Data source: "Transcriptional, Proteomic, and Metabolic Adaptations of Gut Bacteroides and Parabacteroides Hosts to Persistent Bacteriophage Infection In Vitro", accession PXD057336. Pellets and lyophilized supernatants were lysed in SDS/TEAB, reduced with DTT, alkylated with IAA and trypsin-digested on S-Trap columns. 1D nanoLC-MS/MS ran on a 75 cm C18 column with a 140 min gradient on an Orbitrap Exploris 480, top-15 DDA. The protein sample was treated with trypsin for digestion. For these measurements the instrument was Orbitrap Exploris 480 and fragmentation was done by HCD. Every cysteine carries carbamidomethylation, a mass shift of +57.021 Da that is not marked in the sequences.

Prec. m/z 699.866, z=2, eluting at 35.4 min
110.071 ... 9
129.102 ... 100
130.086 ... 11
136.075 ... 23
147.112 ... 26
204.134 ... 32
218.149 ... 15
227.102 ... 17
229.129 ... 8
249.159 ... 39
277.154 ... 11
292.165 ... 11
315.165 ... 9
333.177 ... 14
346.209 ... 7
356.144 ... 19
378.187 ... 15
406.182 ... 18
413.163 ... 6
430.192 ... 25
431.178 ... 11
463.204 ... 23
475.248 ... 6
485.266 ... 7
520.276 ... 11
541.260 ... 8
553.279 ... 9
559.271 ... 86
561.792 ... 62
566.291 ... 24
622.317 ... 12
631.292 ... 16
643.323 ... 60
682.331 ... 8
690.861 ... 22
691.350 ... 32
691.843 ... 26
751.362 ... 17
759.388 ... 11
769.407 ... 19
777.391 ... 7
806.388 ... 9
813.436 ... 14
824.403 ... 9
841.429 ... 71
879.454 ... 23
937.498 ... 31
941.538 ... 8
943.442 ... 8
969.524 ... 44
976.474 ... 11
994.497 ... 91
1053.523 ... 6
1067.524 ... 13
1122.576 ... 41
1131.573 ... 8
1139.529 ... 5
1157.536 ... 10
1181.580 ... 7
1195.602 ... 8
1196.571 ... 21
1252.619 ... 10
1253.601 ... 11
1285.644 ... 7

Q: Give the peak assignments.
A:
  147.11 y1+ +K
  218.15 y2+ +A
  346.21 y3+ +Q
  475.25 y4+ +E
  622.32 y5+ +F
  751.36 y6+ +E
  879.45 y7+ +K
  1122.58 y9+ +KD
  561.79 y9++
  1285.64 y10+ +Y
  643.32 y10++
  277.15 b2+ +IY
  520.28 b4+ +KD
  1053.52 b8+
  1181.58 b9+ +Q
  1252.62 b10+ +A
  129.10 y1-H2O+
  130.09 y1-NH3+
  976.47 y8-H2O+
  553.28 y9-NH3++
  249.16 a2+
  690.86 precursor-H2O++
  691.35 precursor-NH3++
  292.17 YK internal
  136.08 imm Y

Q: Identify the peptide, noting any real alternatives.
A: IYKDKEFEQAK [0.99]

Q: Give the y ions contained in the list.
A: y1, y2, y3, y4, y5, y6, y7, y9 and y10.

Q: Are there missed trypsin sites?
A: 2 altogether: after K3 and K5.

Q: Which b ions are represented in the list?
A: b2, b4, b8, b9 and b10.